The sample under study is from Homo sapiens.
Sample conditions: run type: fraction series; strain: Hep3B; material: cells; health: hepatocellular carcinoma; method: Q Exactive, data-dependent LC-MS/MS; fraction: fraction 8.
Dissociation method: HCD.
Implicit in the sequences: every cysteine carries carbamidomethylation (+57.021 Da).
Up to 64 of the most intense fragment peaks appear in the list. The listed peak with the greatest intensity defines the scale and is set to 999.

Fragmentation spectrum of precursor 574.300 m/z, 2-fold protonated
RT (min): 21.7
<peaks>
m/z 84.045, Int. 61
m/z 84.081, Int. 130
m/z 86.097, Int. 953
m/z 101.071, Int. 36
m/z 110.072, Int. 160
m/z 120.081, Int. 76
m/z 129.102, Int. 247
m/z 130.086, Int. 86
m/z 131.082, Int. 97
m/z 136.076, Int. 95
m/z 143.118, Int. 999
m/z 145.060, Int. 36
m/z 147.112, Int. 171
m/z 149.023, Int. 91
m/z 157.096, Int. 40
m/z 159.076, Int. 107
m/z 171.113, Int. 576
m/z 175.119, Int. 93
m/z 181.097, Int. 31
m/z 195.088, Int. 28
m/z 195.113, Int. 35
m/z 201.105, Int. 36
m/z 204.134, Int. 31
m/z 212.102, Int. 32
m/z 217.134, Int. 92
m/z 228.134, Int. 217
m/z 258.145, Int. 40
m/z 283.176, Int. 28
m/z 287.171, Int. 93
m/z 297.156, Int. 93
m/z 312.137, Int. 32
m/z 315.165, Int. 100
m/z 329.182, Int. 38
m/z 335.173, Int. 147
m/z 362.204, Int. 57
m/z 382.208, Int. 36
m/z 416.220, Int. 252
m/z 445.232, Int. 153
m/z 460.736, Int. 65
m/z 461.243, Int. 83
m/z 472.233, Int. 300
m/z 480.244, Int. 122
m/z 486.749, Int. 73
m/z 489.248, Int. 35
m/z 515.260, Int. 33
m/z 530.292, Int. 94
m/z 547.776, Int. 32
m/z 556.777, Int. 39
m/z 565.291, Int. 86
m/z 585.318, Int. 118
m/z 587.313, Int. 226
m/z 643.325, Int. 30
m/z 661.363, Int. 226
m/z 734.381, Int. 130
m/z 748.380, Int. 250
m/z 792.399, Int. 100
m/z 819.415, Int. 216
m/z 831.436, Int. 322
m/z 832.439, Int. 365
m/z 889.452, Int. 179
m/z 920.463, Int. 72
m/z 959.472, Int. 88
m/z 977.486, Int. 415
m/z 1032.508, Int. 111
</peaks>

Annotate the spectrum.
147.112 [y1+], 335.173 [y3+], 472.233 [y4+], 585.318 [y5+], 748.380 [y6+], 819.415 [y7+], 920.463 [y8+], 460.736 [y8++], 977.486 [y9+], 489.248 [y9++], 171.113 [b2+], 228.134 [b3+], 329.182 [b4+], 129.102 [y1-H2O+], 130.086 [y1-NH3+], 959.472 [y9-H2O+], 480.244 [y9-H2O++], 382.208 [b5-H2O+], 143.118 [a2+], 565.291 [p-H2O++], 131.082 [internal GT-CO], 159.076 [internal GT], 195.088 [internal HG], 84.081 [immonium K-NH3], 86.097 [immonium L/I], 110.072 [immonium H], 136.076 [immonium Y]

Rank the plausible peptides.
GLGTAYIHGMK (very high, 99%)
Further peaks fit a co-eluting peptide: LGGSPFGPAGTGK [z=2] - 204.134 [y2+], 315.165 [b4+], 362.204 [y4+], 530.292 [y6+], 587.313 [y7+], 734.381 [y8+], 831.436 [y9+], 1032.508 [y12+]